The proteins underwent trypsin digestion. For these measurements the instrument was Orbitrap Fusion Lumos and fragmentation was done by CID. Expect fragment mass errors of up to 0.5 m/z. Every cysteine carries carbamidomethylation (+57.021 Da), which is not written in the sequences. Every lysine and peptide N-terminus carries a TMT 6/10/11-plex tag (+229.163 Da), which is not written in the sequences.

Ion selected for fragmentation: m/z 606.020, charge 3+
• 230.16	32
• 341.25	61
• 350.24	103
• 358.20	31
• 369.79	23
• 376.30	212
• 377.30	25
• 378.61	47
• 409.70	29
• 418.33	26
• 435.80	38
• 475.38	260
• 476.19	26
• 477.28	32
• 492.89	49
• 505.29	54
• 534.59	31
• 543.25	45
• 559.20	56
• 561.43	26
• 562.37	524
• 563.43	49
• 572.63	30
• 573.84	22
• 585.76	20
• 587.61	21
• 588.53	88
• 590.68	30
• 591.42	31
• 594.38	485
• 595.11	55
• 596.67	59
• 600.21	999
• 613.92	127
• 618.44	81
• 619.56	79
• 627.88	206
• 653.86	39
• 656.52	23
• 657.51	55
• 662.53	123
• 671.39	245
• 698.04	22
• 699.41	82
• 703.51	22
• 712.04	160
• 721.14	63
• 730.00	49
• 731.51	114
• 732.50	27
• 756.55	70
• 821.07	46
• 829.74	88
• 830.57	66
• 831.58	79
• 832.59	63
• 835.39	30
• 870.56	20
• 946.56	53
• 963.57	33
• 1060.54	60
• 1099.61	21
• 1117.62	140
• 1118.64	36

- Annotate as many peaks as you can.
  y3 (562.37), y2 (475.38), b10^2 (671.39), y1 (376.30), b9^2 (627.88), b11-18^2 (712.04), b8 (1117.62), b10-18^2 (662.53), b4 (731.51), y4^2 (350.24), y4 (699.41), b3 (618.44), y5 (756.55), b7 (1060.54), b2 (505.29), b6 (946.56), y11^2 (730.00), y7^2 (492.89), y3+i (563.43), y8^2 (543.25), y6^2 (435.80), b8+i (1118.64), a2 (477.28), b4+i (732.50), y2+i (476.19), y1+i (377.30), y10^2 (656.52), a4 (703.51), b8-18 (1099.61), y6 (870.56)

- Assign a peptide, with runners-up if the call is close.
  QFLLTNNGHSVK (prob. 0.99)

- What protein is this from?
  Carbonic anhydrase 12 (CA12, O43570), residues 86 to 97.

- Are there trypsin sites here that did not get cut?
  No.

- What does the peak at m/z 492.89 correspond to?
  The signal at m/z 492.89 corresponds to y7^2, namely the last 7 residues (NNGHSVK), charge 2+.